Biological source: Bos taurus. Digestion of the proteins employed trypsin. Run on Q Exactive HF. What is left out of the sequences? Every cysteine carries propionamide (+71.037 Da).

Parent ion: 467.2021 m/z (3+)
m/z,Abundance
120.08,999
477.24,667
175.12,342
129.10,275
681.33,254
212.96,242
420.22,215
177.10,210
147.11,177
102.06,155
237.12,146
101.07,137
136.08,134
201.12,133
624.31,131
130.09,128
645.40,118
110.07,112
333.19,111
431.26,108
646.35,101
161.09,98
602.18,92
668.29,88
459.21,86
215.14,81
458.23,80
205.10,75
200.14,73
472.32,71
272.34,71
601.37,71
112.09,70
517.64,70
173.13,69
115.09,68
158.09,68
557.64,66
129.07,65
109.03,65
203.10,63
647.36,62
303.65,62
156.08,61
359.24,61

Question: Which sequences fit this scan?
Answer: ENNM[+15.9949]DVGFGSGTR
Certainty: near certain

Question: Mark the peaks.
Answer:
102.06 → a1
112.09 → Imm-R-NH3
120.08 → Imm-F
158.09 → y1-NH3
175.12 → y1
177.10 → internal GF-CO
205.10 → internal GF
303.65 → y6-H2O++
333.19 → y3
420.22 → y4
477.24 → y5
602.18 → b5-H2O
624.31 → y6
681.33 → y7

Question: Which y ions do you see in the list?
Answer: y1, y3, y4, y5, y6 and y7.

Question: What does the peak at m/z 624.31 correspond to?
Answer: The ion y6 gives the peak at m/z 624.31; it corresponds to the last 6 residues (FGSGTR), charge 1+.

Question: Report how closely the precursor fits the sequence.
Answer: Error in ppm: +0.8 (calculated m/z 467.2017).

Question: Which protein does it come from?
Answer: Aminopeptidase N (ANPEP, P79098), residues 922 to 934.